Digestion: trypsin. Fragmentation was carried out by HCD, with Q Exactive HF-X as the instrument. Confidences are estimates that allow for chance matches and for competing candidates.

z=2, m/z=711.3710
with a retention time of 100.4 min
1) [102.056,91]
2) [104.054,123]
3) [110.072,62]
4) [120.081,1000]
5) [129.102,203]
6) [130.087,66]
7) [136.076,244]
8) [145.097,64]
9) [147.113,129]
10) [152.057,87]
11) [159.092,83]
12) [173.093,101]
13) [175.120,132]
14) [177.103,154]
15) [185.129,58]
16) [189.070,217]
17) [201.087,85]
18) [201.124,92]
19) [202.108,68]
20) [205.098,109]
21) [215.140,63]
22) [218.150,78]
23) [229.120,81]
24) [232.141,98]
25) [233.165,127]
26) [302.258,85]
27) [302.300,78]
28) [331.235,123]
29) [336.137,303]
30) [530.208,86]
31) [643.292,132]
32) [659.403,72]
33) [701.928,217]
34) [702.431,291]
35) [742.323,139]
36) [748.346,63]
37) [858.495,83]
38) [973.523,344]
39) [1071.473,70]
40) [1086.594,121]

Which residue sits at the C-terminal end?
K, that is, lysine.

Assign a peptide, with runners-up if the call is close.
MGFIDDVEAILAK
Reliability: 0.99

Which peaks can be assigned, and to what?
immonium E = 102.056 | immonium M = 104.054 | immonium F = 120.081 | y1-H2O+ = 129.102 | y1-NH3+ = 130.087 | y1+ = 147.113 | int(EA-CO) = 173.093 | int(GF-CO) = 177.103 | int(AI) = 185.129 | b2+ = 189.070 | int(EA) = 201.087 | y2-NH3+ = 201.124 | int(GF) = 205.098 | y2+ = 218.150 | int(ID) = 229.120 | y3+ = 331.235 | b3+ = 336.137 | y8+ = 858.495 | y9+ = 973.523

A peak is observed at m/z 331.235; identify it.
For m/z 331.235, the assignment is y3+: the last 3 residues (LAK), charge 1+.

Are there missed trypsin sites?
The peptide contains none.

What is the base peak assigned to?
The annotation at m/z 120.081 is immonium F, which stands for the immonium ion of phenylalanine.

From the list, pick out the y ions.
y1, y2, y3, y8 and y9.